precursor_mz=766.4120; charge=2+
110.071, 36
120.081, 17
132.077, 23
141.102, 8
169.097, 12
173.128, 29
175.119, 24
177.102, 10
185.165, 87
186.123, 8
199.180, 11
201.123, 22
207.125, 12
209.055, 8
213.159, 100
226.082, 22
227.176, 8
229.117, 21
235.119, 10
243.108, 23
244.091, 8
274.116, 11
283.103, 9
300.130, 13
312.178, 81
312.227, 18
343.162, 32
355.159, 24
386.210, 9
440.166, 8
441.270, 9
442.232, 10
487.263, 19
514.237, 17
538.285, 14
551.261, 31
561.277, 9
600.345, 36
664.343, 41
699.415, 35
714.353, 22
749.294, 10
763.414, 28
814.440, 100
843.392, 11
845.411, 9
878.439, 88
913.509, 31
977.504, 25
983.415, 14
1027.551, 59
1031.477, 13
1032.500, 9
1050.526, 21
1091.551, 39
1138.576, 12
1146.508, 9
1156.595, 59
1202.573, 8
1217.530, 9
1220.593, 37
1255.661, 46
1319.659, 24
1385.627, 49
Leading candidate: LVVENVDVLTQM(ox)R, 99%
Theoretical neutral mass: 1530.8076 Da
Error: +1.2 ppm
Matched intensity: 60%
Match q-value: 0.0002
Observed mass: 1530.809 Da
Order not shown by the fragments: L1-V2, T10-M12
Ion assignments: [(814.440, "y7-CH4SO"), (213.159, "b2"), (878.439, "y7"), (185.165, "a2"), (1156.595, "y10-CH4SO"), (1027.551, "y9-CH4SO"), (1255.661, "y11-CH4SO"), (664.343, "y5"), (1091.551, "y9"), (1220.593, "y10"), (600.345, "y5-CH4SO"), (699.415, "y6-CH4SO"), (343.162, "internal VEN"), (913.509, "y8-CH4SO"), (551.261, "y4"), (763.414, "y6"), (977.504, "y8"), (175.119, "y1"), (1319.659, "y11"), (487.263, "y4-CH4SO"), (312.227, "b3"), (538.285, "b5-NH3"), (442.232, "internal VVEN"), (441.270, "b4"), (1202.573, "y10-H2O")]

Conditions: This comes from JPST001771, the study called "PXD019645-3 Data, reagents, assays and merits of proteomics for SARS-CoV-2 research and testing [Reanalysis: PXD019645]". Experimental condition: material: cells. Enzymatic digestion was performed using trypsin. Spectra were acquired on Orbitrap Fusion Lumos.